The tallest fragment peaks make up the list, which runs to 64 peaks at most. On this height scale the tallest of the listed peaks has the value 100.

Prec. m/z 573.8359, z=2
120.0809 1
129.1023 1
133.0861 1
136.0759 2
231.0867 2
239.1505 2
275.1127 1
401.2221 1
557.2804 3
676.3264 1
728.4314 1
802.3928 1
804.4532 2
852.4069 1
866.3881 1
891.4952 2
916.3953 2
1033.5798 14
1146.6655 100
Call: VRYPERITI
Assignment confidence: high, 90%
Mods: none
Theoretical neutral mass: 1145.6557 Da
Error: +1.4 ppm
Matched intensity: 77%
Bonds covered: 3 of 8
From protein: Serine/threonine-protein phosphatase 2A catalytic subunit beta isoform (PPP2CB, P62714)
Location: 105-113
Species: Homo sapiens
Measured neutral mass: 1145.657 Da
Order taken from the database: V1-R2, P4-R6, I7-I9
Assigned peaks:
  728.4314 y6
  891.4952 y7
  401.2221 b6++
  239.1505 b2-NH3
  1146.6655 parent
  136.0759 immonium Y

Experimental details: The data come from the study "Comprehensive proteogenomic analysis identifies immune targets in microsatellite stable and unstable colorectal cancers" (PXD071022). Sampled organism(s): Homo sapiens. Experimental condition: material: primary tumor tissue (colon); clinical group: colorectal adenocarcinoma; extract: HLA class I peptides (W6/32 immunoprecipitation). The workflow contained no protease digestion step. Instrument | Orbitrap Ascend.